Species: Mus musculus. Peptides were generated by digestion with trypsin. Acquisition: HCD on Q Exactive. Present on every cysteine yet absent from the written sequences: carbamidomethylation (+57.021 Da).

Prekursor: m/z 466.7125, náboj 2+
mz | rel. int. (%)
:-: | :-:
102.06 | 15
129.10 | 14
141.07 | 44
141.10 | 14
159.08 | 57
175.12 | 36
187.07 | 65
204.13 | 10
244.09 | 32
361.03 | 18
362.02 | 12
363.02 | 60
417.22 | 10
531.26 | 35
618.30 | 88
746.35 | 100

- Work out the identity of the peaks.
  175.12  y_1 +R
417.22  y_3 +QN
531.26  y_4 +N
618.30  y_5 +S
746.35  y_7 +GA
187.07  b_2 +GE
244.09  b_3 +G
159.08  a_2
102.06  Imm-E

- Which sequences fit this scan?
  1) GEGASNQNR, near certain, 99%

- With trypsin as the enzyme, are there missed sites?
  Missed sites: 0.

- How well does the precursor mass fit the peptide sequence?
  Error in ppm: -0.3 (calculated m/z 466.7127).